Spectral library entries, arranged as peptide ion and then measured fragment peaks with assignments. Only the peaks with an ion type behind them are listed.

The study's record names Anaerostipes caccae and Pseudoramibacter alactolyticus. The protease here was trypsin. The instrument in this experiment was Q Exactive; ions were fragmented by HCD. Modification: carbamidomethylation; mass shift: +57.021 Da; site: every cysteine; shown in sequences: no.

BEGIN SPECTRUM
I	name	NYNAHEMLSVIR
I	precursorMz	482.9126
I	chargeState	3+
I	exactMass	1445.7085
#m/z,relative abundance,ion
102.056,2046,Imm-E
104.053,1744,Imm-M
110.072,4709,Imm-H
112.087,885,Imm-R-NH3
136.076,9999,Imm-Y
158.093,998,y(1)-NH3
175.119,3224,y(1)
250.119,1331,a(2)
271.178,1029,y(2)-NH3
288.202,1287,y(2)
387.270,943,y(3)
474.305,5667,y(4)
492.768,1901,y(8) 2+
587.382,2704,y(5)
718.420,2539,y(6)
847.463,3003,y(7)
END SPECTRUM
Assignment confidence: 0.99

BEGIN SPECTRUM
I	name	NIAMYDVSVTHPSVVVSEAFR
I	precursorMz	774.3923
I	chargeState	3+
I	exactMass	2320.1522
#m/z,relative abundance,ion
173.128,294,internal-VT-CO
175.119,864,y(1)
183.112,1074,internal-VT-H2O
200.139,6591,a(2)
201.123,496,internal-VT
228.134,4194,b(2)
239.115,320,internal-TH
282.145,593,b(3)-NH3
288.120,347,internal-SEA
299.171,2929,b(3)
393.227,763,y(3)
410.138,415,internal-MYD
609.302,583,y(5)
708.369,508,y(6)
757.905,1288,y(14) 2+
807.435,1204,y(7)
864.957,1030,y(16) 2+
946.476,2563,y(17) 2+
1012.006,1695,y(18) 2+
1047.521,4199,y(19) 2+
1090.590,9999,y(10)
1227.655,2658,y(11)
1328.693,2641,y(12)
1514.795,1110,y(14)
END SPECTRUM
Assignment confidence: 0.99

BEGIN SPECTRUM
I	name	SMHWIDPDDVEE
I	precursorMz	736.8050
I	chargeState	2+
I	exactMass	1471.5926
#m/z,relative abundance,ion
102.055,3427,Imm-E
104.053,423,Imm-M
110.071,3171,Imm-H
130.050,2315,y(1)-H2O
148.060,3901,y(1)
159.091,450,Imm-W
187.108,1179,internal-DV-CO
191.084,518,a(2)
201.123,974,internal-ID-CO
213.086,1745,internal-DP
215.102,511,internal-DV
229.118,1068,internal-ID
259.092,9999,y(2)-H2O
277.103,1933,y(2)
324.146,1016,internal-HW
328.114,4235,internal-DPD
338.128,1133,b(3)-H2O
356.138,5917,b(3)
427.179,754,internal-PDDV
443.140,1450,internal-DPDD
542.217,5898,b(4)
549.220,1770,b(9) 2+
552.254,1395,internal-HWID
627.302,738,a(5)
655.300,3999,b(5)
703.277,446,y(6)
770.327,9252,b(6)
982.401,1118,b(8)
1097.435,7421,b(9)
1168.508,568,a(10)
1196.504,2243,b(10)
END SPECTRUM
Assignment confidence: 0.99

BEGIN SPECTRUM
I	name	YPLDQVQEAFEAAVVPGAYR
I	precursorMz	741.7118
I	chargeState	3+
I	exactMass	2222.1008
#m/z,relative abundance,ion
175.119,1634,y(1)
226.120,954,internal-PGA
282.150,1601,y(5) 2+
348.155,1669,internal-EAF
546.267,1697,y(5)-NH3
563.294,9999,y(5)
662.364,3159,y(6)
716.354,1075,b(6)
761.433,4748,y(7)
832.469,3054,y(8)
844.418,1033,b(7)
903.510,1748,y(9)
973.462,3069,b(8)
1044.497,5795,b(9)
1191.569,1315,b(10)
END SPECTRUM
Assignment confidence: 0.95

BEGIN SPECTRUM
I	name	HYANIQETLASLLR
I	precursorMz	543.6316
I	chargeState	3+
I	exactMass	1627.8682
#m/z,relative abundance,ion
136.075,2844,Imm-Y
175.119,2475,y(1)
271.178,754,y(2)-NH3
288.204,1178,y(2)
301.130,2149,b(2)
355.671,721,b(6)-NH3 2+
401.285,754,y(3)
486.210,9159,b(4)
488.319,4672,y(4)
559.357,9999,y(5)
571.300,1099,a(5)
599.293,5629,b(5)
672.441,4973,y(6)
727.359,2922,b(6)
773.489,3156,y(7)
884.522,1485,y(8)-H2O
902.522,3838,y(8)
939.432,1654,b(8)-H2O
END SPECTRUM
Assignment confidence: 0.99